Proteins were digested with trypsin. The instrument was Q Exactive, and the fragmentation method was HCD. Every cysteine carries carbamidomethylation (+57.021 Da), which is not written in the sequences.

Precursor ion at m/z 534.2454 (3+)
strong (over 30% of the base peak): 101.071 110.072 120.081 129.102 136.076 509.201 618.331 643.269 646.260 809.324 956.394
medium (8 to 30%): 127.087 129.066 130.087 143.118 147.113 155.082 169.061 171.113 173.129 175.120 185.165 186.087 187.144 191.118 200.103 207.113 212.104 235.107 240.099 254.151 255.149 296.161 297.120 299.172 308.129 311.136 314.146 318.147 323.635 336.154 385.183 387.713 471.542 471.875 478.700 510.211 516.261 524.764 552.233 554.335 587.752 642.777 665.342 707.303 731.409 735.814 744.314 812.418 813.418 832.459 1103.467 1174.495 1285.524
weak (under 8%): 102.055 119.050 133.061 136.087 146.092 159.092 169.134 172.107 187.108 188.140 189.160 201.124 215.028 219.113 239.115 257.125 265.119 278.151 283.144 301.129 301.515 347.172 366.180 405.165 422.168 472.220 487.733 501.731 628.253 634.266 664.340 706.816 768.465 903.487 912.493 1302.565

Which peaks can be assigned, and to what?
136.076 → Y immonium
120.081 → F immonium
110.072 → H immonium
646.260 → y5
101.071 → Q immonium
809.324 → y6
509.201 → y4
956.394 → y7
129.102 → y1-H2O
643.269 → y10-NH3(2+)
171.113 → b2
147.113 → y1
1174.495 → y9
186.087 → GQ internal
1103.467 → y8
130.087 → y1-NH3
587.752 → y9(2+)
478.700 → y7(2+)
707.303 → y11-NH3(2+)
143.118 → a2
642.777 → y10-H2O(2+)
552.233 → y8(2+)
744.314 → y12(2+)
311.136 → FY internal
314.146 → GQQ internal
299.172 → b3
735.814 → y12-NH3(2+)
191.118 → AF-CO internal
323.635 → y5(2+)
200.103 → QA internal
385.183 → GQQA internal
1285.524 → y10-NH3
257.125 → QQ internal
172.107 → QA-CO internal
301.129 → YH internal
422.168 → y3
405.165 → y6(2+)
706.816 → y11-H2O(2+)
347.172 → QAF internal
219.113 → AF internal
1302.565 → y10
283.144 → FY-CO internal
366.180 → AFF internal
628.253 → y5-H2O

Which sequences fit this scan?
LGQQAFFYHSN(deam)CK
Reliability: 99%

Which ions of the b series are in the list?
b2 and b3.

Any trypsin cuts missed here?
It has none.

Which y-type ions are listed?
y1, y3, y4, y5, y6, y7, y8, y9, y10 and y12.